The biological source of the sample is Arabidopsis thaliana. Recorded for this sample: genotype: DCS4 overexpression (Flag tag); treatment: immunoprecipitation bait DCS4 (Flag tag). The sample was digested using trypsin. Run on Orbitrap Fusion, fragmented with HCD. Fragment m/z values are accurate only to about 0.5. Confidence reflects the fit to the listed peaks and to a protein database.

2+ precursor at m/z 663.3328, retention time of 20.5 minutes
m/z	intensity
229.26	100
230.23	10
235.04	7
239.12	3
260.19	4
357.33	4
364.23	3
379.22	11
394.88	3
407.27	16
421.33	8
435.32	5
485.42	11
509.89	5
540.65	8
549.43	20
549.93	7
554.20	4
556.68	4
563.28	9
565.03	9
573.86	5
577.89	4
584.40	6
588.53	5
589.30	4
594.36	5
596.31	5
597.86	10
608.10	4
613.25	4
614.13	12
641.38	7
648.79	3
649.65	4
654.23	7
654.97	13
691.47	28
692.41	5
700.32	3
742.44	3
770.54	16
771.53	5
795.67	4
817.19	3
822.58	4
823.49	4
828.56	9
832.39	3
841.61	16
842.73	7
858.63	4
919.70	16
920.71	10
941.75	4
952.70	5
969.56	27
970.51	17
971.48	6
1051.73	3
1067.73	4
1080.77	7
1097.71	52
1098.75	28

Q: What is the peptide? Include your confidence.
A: GPDHPHEAQKPL
Certainty: 0.99

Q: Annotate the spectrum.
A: y2 (229.26) | b10 (1097.71) | b10 isotope (1098.75) | b9 (969.56) | b10++ (549.43) | b9 isotope (970.51) | b4 (407.27) | b7 (770.54) | b8 (841.61) | y8 (919.70) | y4 (485.42) | b11++ (597.86) | y8 isotope (920.71) | b8 isotope (842.73) | b6 (641.38) | b7 isotope (771.53) | b8-H2O (823.49) | y7 (822.58) | y3 (357.33) | a7 (742.44)

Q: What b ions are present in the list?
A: b4, b6, b7, b8, b9, b10 and b11.